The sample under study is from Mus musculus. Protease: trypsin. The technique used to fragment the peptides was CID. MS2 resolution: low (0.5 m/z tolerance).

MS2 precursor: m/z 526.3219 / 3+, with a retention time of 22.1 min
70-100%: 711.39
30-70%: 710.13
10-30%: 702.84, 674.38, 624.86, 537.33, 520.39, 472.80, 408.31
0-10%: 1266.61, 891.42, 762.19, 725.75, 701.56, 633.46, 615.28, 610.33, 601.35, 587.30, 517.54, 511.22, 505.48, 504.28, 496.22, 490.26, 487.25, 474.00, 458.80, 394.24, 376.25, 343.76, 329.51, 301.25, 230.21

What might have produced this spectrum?
[TMT6plex]-VK[TMT6plex]EEEQK[TMT6plex]
Certainty: 0.99

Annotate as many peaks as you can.
ion	m/z
b4 2+	472.80
b3 2+	408.31
prec-H2O 3+	520.39
y6 2+	624.86
b5 2+	537.33
y3	633.46
y2	504.28
b6 2+	601.35
y4	762.19
y1	376.25
b2 2+	343.76
y5	891.42
a1	301.25
y2 13C	505.48

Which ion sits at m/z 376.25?
m/z 376.25 is assigned as y1, that is, the last residue (K), charge 1+.

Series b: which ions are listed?
b2, b3, b4, b5 and b6.